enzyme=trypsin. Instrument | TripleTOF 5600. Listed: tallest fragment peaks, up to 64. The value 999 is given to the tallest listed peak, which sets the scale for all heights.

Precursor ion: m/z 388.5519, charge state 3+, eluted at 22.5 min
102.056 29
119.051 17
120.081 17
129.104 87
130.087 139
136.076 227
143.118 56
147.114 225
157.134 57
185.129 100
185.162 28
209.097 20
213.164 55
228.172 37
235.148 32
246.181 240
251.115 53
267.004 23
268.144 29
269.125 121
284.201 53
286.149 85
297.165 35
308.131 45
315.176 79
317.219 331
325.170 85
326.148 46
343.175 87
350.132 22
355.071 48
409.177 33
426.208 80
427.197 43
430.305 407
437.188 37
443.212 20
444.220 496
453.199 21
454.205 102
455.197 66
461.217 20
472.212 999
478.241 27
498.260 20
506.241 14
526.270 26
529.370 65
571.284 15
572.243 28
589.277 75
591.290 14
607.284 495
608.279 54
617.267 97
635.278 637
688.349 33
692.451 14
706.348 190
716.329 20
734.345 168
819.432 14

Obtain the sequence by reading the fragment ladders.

From precursor m/z 388.5519 and charge 3+, the neutral mass comes to 1162.634 Da.

From the C-terminus, the y series, with water plus one proton (19.018) as its origin:
y1 147.114: +128.096 = K
y2 246.181: +99.067 = V
y3 317.219: +71.038 = A
y4 430.305: +113.086 = L/I
y5 529.370: +99.065 = V
Between the last y ion and the whole peptide (MH+): 634.27 = a gap, not read here

b ions: N-terminus first, starting mass one proton (1.007):
b2 286.149: +285.142 = possibly E + R, or V + W
b3 343.175: +57.026 = G
b4 472.212: +129.037 = E
b5 635.278: +163.066 = Y
b6 734.345: +99.067 = V

The steps fix <285.142>GEYVLAVK, where a mass stands for residues that they leave open. L is written for L/I.

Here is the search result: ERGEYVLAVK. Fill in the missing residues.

285.142 = ER (calculated 285.144)
The whole peptide comes to 1162.635 Da, against 1162.634 measured.

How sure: 0.99
Ions assigned:
y1 147.114
y2 246.181
y3 317.219
y4 430.305
y5 529.370
b2 286.149
b3 343.175
b4 472.212
b5 635.278
b6 734.345
y1-18 129.104
y1-17 130.087
y2-18 228.172
b2-18 268.144
b2-17 269.125
b3-17 326.148
b4-18 454.205
b4-17 455.197
b5-18 617.267
b6-18 716.329
a1 102.056
a3 315.176
a4 444.220
a5 607.284
a6 706.348
internal LA-28 157.134
internal LA 185.129
internal GEY 350.132
immonium Y 136.076